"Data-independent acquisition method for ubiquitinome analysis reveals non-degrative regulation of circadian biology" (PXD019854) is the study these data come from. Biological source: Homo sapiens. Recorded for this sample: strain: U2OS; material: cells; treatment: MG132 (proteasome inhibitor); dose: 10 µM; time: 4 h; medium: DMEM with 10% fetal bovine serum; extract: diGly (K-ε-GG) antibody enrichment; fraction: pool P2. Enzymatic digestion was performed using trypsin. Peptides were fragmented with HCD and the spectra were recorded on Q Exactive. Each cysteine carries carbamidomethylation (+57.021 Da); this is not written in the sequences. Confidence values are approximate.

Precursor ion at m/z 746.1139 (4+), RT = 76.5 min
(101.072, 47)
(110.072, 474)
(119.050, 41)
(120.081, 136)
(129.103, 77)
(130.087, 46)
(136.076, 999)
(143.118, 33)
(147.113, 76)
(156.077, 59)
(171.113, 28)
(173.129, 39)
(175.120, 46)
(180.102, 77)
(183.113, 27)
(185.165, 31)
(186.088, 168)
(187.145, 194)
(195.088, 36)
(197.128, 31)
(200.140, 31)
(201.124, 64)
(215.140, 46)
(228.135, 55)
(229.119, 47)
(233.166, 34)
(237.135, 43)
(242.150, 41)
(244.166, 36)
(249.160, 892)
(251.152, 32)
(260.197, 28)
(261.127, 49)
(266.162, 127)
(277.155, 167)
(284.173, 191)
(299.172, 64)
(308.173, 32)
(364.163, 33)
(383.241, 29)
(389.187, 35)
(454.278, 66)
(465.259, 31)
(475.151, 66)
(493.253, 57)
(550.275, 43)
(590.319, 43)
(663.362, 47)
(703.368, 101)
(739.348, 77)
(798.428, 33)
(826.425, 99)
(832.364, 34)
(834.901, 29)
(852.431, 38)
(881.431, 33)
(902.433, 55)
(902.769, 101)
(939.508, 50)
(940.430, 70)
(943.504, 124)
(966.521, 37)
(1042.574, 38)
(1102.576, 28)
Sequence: YIANLGHGLYPDM[Oxidation]DPEHVGAFVDAVHK - fairly high
Elemental formula: C135H197N35O40S
Theoretical neutral mass: 2980.4178 Da
Precursor mass error: +2.9 ppm
Matched intensity: 76%
Backbone bonds with an ion: 12 of 26
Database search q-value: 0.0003
Precursor neutral mass: 2980.426 Da
Residues whose order the peaks leave open: Y1-I2, A3-G8, P11-D14, P15-E16, G19-D23
Fragment assignments:
110.072 → imm H
120.081 → imm F
129.103 → y1-H2O
130.087 → y1-NH3
136.076 → imm Y
143.118 → internal LG-CO
147.113 → y1
171.113 → internal LG
186.088 → internal AN
195.088 → internal GH
200.140 → internal NL-CO
228.135 → internal NL
237.135 → internal HV
249.160 → a2
266.162 → y2-H2O
277.155 → b2
284.173 → y2
299.172 → internal IAN
308.173 → internal LGH
364.163 → internal PEH
383.241 → y3
454.278 → y4
475.151 → internal PDM[Oxidation]D
590.319 → y11++
703.368 → y13++
798.428 → a8
826.425 → b8
902.433 → y25+++
902.769 → y25+++ iso1
939.508 → b9
940.430 → y17++
943.504 → y9
1042.574 → y10
1102.576 → b10